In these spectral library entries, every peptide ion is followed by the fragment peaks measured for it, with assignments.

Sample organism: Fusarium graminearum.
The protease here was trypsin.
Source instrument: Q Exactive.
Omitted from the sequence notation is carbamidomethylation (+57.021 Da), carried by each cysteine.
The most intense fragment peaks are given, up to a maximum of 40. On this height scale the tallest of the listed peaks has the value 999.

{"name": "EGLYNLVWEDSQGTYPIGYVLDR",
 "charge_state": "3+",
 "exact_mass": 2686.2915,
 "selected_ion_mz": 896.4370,
 "moz": [187.0718,278.1139,300.1554,341.2191,367.1978,403.2331,450.2347,466.7624,468.2449,502.3000,548.2983,559.2509,560.2372,563.3181,631.3153,634.2774,645.3287,665.3691,672.3359,673.3270,690.3502,722.3857,763.6248,772.3848,789.4163,835.4657,898.4894,932.5227,969.5371,975.4968,1010.4407,1095.5889,1104.5325,1157.5059,1197.6335,1211.6725,1212.6592,1236.6395,1253.6599,1747.7927],
 "intensity": [49,66,47,105,39,52,86,122,42,74,41,48,85,41,41,38,37,47,117,82,64,372,39,74,90,101,44,999,45,38,45,152,47,83,52,65,43,41,164,39],
 "label": ["b2+","internal-YN","b3+","","","y3+","","y8++","","y4+","y9++","b5-H2O+","b5-NH3+","","","","","y5+","b6-H2O+","b6-NH3+","b6+","y6+","","b7-NH3+","b7+","y7+","","y8+","","b8+","","y9+","b9+","","","","","y11-NH3+","y11+",""]}
Confidence in the match: 99%

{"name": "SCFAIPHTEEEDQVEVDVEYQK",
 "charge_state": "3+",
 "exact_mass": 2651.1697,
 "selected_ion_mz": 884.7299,
 "moz": [213.0335,220.0759,229.1188,235.1194,248.0707,251.1038,257.1620,258.1450,275.1716,292.1299,304.1304,344.1461,395.1393,438.2354,466.1763,567.2800,579.2612,594.2550,666.3502,723.2974,781.3747,838.3237,855.3492,880.4437,966.3852,991.4813,1009.4875,1028.9579,1037.4695,1065.4492,1108.5576,1169.5145,1194.5106,1219.5945,1297.5846,1307.6274,1351.6508,1416.5881,1417.5740,1544.6294],
 "intensity": [259,198,126,407,740,130,154,196,162,133,387,215,495,510,655,417,162,182,389,174,731,509,243,660,525,155,999,189,320,201,396,132,147,158,136,155,128,166,136,160],
 "label": ["","a2+","internal-VE","internal-PH","b2+","","y2-H2O+","y2-NH3+","y2+","internal-YQ","","internal-EVD","b3+","y3+","b4+","y4+","b5+","internal-PHTEE","y5+","internal-PHTEEE","y6+","","","y7+","","y8-H2O+","y8+","y17-NH3++","y17++","","y9+","","","y10-NH3+","","","y11+","b12+","","b13+"]}
Confidence in the match: 99%

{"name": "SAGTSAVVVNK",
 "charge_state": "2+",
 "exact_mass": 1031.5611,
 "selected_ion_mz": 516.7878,
 "moz": [72.0816,74.0609,84.0451,84.0815,86.0972,87.0561,102.0555,110.0716,113.0716,129.1026,130.0867,131.0819,147.1132,159.0768,171.0770,216.0983,226.1191,228.0982,244.1299,244.1668,258.1452,261.1559,270.1809,271.1411,299.1362,317.1466,357.2144,360.2247,398.2045,416.2150,428.7486,459.2939,497.2728,530.2609,558.3655,596.3396,629.4007,716.4316,856.4877,874.5013],
 "intensity": [79,83,37,67,83,79,46,72,44,168,39,999,89,558,41,131,48,38,60,101,87,249,47,41,87,52,102,209,40,56,100,205,53,65,99,35,113,144,38,168],
 "label": ["imm(V)","imm(T)","","imm(K-NH3)","","imm(N)","","","","y1-H2O+","y1-NH3+","a2+","y1+","b2+","","b3+","","","y2-NH3+","","internal-SAV","y2+","internal-AVV","","b4-H2O+","b4+","internal-SAVV","y3+","","","y9-H2O++","y4+","","","y5+","","y6+","y7+","y9-H2O+","y9+"]}
Confidence in the match: 99%

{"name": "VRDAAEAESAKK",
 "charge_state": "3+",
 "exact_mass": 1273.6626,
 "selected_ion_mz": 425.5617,
 "moz": [102.0557,129.1028,130.0504,130.0868,147.1133,155.0819,173.0926,200.1398,201.0876,207.6270,217.1424,221.6246,239.1510,243.1459,257.1988,270.1096,272.6587,275.2084,287.1714,288.1196,317.1826,341.1468,346.2456,371.2054,372.6997,414.2495,433.2783,442.2426,485.2842,513.2798,544.3116,562.3215,614.3282,633.3591,642.3224,685.3671,713.3589,744.3918,762.4011,842.4083],
 "intensity": [791,999,83,92,155,74,126,163,153,109,61,51,57,208,51,52,111,185,58,40,59,48,102,187,77,82,469,473,278,842,144,298,216,280,781,68,260,83,81,45],
 "label": ["imm(E)","y1-H2O+","","y1-NH3+","y1+","","internal-AE-CO","internal-AK","internal-AE","","y4++","b4++","b2-NH3+","","y2-H2O+","internal-AES-H2O","y5-H2O++","y2+","internal-SAK","internal-AES","y6++","","y3+","b3+","y7-H2O++","a4+","y4+","b4+","a5+","b5+","y5-H2O+","y5+","a6+","y6+","b6+","a7+","b7+","y7-H2O+","y7+","b8+"]}
Confidence in the match: 99%